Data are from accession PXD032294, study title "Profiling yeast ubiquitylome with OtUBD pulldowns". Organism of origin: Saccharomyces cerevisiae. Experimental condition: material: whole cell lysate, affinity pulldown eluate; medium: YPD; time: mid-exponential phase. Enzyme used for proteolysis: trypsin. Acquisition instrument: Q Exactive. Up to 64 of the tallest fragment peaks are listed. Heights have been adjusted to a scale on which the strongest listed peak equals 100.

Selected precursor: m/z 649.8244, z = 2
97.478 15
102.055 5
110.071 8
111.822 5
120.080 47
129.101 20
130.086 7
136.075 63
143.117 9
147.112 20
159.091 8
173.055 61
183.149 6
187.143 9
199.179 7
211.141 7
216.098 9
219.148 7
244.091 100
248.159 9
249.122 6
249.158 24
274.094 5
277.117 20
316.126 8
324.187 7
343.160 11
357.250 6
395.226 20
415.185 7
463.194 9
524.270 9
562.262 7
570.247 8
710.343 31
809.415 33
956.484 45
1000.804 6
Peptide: DGAVFVWEFTK
Probability correct: 99%
Calculated monoisotopic mass: 1297.6343 Da
Mass error: -0.0 ppm
Matched intensity: 71%
Protein match: Periodic tryptophan protein 2 (PWP2, P25635)
Protein's organism: Saccharomyces cerevisiae
Observed mass: 1297.634 Da
Order not shown by the fragments: D1-G2
Annotation:
147.11 → y1
248.16 → y2
395.23 → y3
524.27 → y4
710.34 → y5
809.42 → y6
956.48 → y7
173.06 → b2
244.09 → b3
343.16 → b4
129.10 → y1-H2O
130.09 → y1-NH3
216.10 → a3
249.12 → internal FT
277.12 → internal EF
316.13 → internal WE
463.19 → internal WEF
562.26 → internal FVWE
102.06 → immonium E
120.08 → immonium F
159.09 → immonium W